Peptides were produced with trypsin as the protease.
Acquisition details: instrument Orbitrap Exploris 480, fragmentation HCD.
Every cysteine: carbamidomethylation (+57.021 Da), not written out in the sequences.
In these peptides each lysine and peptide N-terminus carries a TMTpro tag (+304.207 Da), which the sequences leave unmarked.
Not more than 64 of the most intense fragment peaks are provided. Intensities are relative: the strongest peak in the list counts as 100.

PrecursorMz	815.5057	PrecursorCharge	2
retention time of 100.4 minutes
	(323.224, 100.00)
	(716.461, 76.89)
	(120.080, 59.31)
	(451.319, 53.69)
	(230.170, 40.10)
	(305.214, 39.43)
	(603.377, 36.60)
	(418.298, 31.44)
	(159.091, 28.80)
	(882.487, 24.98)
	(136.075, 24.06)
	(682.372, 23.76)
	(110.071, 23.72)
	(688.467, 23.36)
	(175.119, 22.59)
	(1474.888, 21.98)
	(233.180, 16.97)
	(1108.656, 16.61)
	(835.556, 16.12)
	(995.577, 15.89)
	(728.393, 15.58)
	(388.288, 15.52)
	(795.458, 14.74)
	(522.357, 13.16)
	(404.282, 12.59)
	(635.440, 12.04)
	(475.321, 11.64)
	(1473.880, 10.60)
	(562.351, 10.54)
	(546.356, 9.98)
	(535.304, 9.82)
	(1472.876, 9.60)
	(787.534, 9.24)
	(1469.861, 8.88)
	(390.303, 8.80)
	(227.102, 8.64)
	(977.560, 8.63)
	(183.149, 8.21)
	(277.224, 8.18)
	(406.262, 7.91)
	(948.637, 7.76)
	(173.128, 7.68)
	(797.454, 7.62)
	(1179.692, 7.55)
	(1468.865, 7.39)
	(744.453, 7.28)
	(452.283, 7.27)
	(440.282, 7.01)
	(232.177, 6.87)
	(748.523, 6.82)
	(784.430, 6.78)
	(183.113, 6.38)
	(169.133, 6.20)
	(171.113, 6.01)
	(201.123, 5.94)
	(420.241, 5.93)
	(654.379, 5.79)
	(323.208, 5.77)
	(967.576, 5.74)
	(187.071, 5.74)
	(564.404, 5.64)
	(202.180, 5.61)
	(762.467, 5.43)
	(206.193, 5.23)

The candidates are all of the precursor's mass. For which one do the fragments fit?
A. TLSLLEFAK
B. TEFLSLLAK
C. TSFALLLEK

Candidate B.

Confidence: very strong, 99%
Fragment annotation:
451.319	y1 +K
522.357	y2 +A
635.440	y3 +L
748.523	y4 +L
835.556	y5 +S
948.637	y6 +L
406.262	b1 +T
535.304	b2 +E
682.372	b3 +F
795.458	b4 +L
882.487	b5 +S
995.577	b6 +L
1108.656	b7 +L
1179.692	b8 +A
977.560	b6-H2O
654.379	a3
967.576	a6
120.080	F immonium
305.214	whole tag